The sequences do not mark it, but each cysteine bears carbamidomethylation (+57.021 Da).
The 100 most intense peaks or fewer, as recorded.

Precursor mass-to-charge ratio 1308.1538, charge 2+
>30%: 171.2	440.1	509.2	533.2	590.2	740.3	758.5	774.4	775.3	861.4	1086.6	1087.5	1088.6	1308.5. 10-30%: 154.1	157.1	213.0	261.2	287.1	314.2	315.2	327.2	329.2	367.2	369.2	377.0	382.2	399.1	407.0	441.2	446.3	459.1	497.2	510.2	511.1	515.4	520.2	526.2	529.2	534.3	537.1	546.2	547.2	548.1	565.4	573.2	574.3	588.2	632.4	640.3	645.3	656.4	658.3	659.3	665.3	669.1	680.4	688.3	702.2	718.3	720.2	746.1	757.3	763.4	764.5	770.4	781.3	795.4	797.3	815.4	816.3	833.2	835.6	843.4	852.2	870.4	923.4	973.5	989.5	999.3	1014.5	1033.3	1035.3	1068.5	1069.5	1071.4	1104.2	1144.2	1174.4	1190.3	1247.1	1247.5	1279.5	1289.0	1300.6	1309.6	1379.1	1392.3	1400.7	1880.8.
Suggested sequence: ALPDGSTDLFVGAAVDPQSPSWSGLK (90%)
Molecular formula: C117H179N29O39
Calculated mass: 2614.2915 Da
Mass error: +0.6 ppm
Backbone bonds with an ion: 8 of 25
From protein: Methylenetetrahydrofolate reductase (Tery_4692, Q10VR8)
Location: 145-170
Species: Trichodesmium erythraeum
Neutral mass: 2614.293 Da
Matched peaks: y5 (590.2), y7 (774.4), y8 (861.4), y9 (989.5), y10 (1086.6), y12 (1300.6), b8 (757.3), b9 (870.4), y5-NH3 (573.2), y8-H2O (843.4), y10-H2O (1068.5), b10-H2O (999.3), a2 (157.1), a4 (369.2), y7 iso1 (775.3), y10-H2O iso1 (1069.5), y10 iso1 (1087.5)

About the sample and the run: The sample was obtained from Trichodesmium erythraeum IMS101. The sample: strain: IMS101. The sample was digested using trypsin. The peptides were measured on Orbitrap Fusion. Fragment masses are of low resolution, good to about 0.5 m/z.